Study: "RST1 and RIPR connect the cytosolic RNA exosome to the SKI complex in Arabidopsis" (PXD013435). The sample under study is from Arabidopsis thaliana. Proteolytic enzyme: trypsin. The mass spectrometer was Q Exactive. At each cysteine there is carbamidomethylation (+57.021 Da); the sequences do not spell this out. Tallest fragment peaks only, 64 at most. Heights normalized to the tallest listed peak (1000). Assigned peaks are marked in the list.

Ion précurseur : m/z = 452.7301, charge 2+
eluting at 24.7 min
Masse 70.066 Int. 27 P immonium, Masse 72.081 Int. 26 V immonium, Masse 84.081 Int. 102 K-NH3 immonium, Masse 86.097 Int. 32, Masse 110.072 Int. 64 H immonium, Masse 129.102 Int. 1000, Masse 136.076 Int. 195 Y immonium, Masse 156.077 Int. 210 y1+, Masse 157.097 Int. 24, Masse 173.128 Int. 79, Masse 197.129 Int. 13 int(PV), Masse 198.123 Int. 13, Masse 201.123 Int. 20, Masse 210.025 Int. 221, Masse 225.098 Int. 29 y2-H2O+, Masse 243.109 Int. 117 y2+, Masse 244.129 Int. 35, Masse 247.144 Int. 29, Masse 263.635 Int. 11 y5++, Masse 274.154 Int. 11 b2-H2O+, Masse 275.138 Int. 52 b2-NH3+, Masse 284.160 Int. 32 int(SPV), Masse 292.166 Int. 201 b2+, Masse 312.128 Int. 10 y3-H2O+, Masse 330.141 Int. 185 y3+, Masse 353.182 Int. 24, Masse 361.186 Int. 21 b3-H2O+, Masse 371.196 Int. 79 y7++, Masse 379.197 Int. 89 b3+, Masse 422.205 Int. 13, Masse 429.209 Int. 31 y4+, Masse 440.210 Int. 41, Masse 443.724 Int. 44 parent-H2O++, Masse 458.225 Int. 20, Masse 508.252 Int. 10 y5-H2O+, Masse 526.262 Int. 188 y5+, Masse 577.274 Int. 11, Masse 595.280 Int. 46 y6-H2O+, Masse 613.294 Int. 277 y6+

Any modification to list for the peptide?
None to report.

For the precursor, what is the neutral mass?
903.446 Da, obtained as 2 × (m/z − 1.00728).

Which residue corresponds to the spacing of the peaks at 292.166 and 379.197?
Subtraction gives 87.031, which matches the residue mass of serine (S) (87.032).

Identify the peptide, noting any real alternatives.
YKSPVSSH (confident)